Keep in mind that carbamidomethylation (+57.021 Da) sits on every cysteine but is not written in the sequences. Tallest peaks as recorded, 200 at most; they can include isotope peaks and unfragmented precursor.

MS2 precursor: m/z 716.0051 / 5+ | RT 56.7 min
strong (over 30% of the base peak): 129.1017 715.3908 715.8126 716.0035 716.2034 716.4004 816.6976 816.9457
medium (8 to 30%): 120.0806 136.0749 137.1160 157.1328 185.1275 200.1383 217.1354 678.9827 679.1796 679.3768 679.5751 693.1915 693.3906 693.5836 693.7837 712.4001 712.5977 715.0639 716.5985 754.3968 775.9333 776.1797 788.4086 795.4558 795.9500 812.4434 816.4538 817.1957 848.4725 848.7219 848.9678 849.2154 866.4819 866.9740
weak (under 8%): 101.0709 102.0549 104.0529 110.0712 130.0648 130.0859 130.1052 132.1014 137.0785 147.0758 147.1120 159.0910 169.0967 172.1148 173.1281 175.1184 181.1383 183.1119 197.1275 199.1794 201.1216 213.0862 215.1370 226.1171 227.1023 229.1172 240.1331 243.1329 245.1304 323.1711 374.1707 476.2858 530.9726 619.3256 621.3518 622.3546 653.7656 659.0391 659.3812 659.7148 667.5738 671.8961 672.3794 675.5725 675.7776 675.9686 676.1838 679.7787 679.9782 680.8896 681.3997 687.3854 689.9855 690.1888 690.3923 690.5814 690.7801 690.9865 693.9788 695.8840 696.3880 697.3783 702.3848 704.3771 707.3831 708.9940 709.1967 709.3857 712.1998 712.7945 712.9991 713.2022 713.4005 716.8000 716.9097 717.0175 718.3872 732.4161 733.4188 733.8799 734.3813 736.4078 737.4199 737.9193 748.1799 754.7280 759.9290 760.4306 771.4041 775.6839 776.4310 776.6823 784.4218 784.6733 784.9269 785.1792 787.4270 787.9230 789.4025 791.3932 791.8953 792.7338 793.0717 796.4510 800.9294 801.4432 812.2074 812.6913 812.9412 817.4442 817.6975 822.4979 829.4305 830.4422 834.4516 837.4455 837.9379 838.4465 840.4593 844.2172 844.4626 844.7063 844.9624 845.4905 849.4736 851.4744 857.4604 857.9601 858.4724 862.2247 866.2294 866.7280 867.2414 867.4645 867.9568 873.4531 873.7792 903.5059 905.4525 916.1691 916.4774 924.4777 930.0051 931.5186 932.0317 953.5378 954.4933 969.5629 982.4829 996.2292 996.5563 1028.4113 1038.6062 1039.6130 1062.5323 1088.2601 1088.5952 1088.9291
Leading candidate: LAKYNQLLRIEEELGSKAKFAGRNFRNPLAK via the M+1 peak
Certainty: 90%
Alternatives: none in contention
Chemical formula: C161H264N48O44 | Monoisotopic mass: 3573.9896 Da | Intensity explained: 20% | Cleavages seen: 13 of 30 | Taxon: Homo sapiens | Measured neutral mass: 3574.989 Da (M+1 peak) | Order not fixed by the main ion series: L1-A2, N5-Q6, L7-E11, G15-K17, F20-N24, F25-A30
Annotated peaks:
y1: 147.1120
y7: 845.4905
y12^2: 695.8840
y13^2: 759.9290
y14^2: 795.4558
y17^2: 931.5186
y17^3: 621.3518
y18^3: 659.0391
y28^3: 1088.2601
b2: 185.1275
b4: 476.2858
b6: 718.3872
b11^2: 671.8961
b12^2: 736.4078
b13^2: 800.9294
b14^2: 857.4604
y1-H2O: 129.1017
y1-NH3: 130.0859
y2-H2O: 200.1383
y2-NH3: 201.1216
y6-NH3: 681.3997
y12-NH3^2: 687.3854
b14-H2O^2: 848.4725
b14-NH3^2: 848.9678
a2: 157.1328
a6: 690.3923
parent-H2O^5: 712.1998
parent-NH3^5: 712.4001
Imm-Q: 101.0709
Imm-E: 102.0549
Imm-F: 120.0806
Imm-Y: 136.0749
y1-H2O iso1: 130.1052
Imm-Y iso1: 137.0785
y12^2 iso1: 696.3880
parent-NH3^5 iso1: 712.5977
parent-NH3^5 iso2: 712.7945
parent-NH3^5 iso3: 712.9991
y13^2 iso1: 760.4306
b14-NH3^2 iso1: 849.4736
b14^2 iso1: 857.9601
y28^3 iso1: 1088.5952
y28^3 iso2: 1088.9291

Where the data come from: The biological source of the sample is Homo sapiens. Sample details: material: cell lysate; method: SILAC, Q Exactive; silac pair: MCF-10A vs MCF-7. Peptides were produced with trypsin as the protease. Fragmentation: HCD.